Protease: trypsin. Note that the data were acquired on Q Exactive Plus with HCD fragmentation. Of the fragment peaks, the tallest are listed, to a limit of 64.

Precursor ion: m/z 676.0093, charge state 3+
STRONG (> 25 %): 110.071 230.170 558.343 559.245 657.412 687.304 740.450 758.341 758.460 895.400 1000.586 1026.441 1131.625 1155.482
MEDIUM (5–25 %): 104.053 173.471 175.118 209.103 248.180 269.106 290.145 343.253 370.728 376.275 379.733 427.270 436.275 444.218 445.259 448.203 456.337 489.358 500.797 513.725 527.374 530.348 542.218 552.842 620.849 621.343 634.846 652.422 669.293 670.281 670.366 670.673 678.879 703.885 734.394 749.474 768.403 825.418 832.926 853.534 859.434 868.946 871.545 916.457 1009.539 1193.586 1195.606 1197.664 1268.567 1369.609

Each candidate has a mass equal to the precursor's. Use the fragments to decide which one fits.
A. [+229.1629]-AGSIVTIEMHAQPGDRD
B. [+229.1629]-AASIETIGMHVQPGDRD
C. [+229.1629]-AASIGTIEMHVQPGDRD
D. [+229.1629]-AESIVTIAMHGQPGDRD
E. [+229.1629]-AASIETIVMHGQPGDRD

[+229.1629]-AGSIVTIEMHAQPGDRD, option A.

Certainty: 99%
Matched peaks:
290.145: y2 +RD
559.245: y5 +PGD
687.304: y6 +Q
758.341: y7 +A
895.400: y8 +H
448.203: y8 2+
1026.441: y9 +M
513.725: y9 2+
1155.482: y10 +E
1268.567: y11 +I
1369.609: y12 +T
445.259: b3 +[+229.1629]-AGS
558.343: b4 +I
657.412: b5 +V
758.460: b6 +T
871.545: b7 +I
1000.586: b8 +E
1131.625: b9 +M
634.846: b10 2+ +H
670.366: b11 2+ +A
734.394: b12 2+ +Q
868.946: b15 2+ +PGD
542.218: y5-NH3
669.293: y6-H2O
670.281: y6-NH3
740.450: b6-H2O
853.534: b7-H2O
530.348: a4
209.103: internal HA
269.106: internal MH
104.053: imm(M)
110.071: imm(H)
230.170: intact tag